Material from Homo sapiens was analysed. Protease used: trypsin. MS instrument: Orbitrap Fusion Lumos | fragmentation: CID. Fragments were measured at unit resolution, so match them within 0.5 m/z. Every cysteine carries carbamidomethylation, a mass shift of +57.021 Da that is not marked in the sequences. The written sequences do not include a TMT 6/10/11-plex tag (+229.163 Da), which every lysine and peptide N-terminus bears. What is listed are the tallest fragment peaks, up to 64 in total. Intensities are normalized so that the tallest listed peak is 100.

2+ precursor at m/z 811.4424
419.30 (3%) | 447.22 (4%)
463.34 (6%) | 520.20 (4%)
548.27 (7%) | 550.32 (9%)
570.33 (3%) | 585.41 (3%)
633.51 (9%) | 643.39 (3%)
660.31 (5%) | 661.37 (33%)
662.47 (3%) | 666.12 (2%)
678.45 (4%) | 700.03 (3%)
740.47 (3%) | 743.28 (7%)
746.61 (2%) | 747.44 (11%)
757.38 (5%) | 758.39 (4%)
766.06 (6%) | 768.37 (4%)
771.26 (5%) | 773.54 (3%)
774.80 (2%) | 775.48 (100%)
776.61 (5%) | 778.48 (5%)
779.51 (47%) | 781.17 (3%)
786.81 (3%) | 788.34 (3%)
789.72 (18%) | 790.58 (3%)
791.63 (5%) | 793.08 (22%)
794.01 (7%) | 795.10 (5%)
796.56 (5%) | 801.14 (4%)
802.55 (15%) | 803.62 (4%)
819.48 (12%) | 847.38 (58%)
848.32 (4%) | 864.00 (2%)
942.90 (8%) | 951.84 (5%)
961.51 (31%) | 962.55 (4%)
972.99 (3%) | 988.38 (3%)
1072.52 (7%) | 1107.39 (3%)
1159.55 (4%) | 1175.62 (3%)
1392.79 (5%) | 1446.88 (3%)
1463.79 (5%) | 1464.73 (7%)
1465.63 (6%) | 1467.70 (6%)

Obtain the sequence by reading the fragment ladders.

The precursor m/z of 811.4424 at charge 2+ translates to a neutral mass of 1620.870 Da.

y ladder (C-terminus first), start = water + proton (19.018):
y2 463.34: +444.32 = a gap that fits K(+229.16) + S (order open)
y3 550.32: +86.98 = S
y4 678.45: +128.13 = Q
y5 775.48: +97.03 = P
y6 961.51: +186.03 = W
y8 1175.62: +214.11 = a gap that fits D + V, or L/I + T (order open)
How far from the last y ion to MH+? 446.26 = a gap that fits C(+57.02) + G, after taking off the terminal +229.16 (order open)

Stepping through the b ions from the N-terminus, beginning from a proton (1.007):
b2 447.22: +446.21 = a gap that fits C(+57.02) + G, after taking off the terminal +229.16 (order open)
b3 548.27: +101.05 = T
b4 661.37: +113.10 = L/I
b5 847.38: +186.01 = W
b7 1072.52: +225.14 = a gap that fits P + Q (order open)
b8 1159.55: +87.03 = S
(MH+ - H2O) less the final b ion: 444.32 = a gap that fits K(+229.16) + S (order open)

Partial sequence: {446.21}TLWPQS{444.32}. Leu and Ile weigh the same, so both are written L.

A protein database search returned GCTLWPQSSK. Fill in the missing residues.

446.21 = (+229.16)-GC(+57.02) (calculated 446.215)
444.32 = SK(+229.16) (calculated 444.290)
Whole peptide: calculated 1620.870 Da, measured 1620.870.

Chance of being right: 99%
Ions assigned: a2 at 419.30; b2 at 447.22; y2 at 463.34; a3 at 520.20; b3 at 548.27; y3 at 550.32; b4-H2O at 643.39; b4 at 661.37; b4 M+1 at 662.47; y4 at 678.45; y5-H2O at 757.38; y5 at 775.48; y5 M+1 at 776.61; parent-H2O 2+ at 802.55; a5 at 819.48; b5 at 847.38; b5 M+1 at 848.32; y6 at 961.51; y6 M+1 at 962.55; b7 at 1072.52; b8 at 1159.55; y8 at 1175.62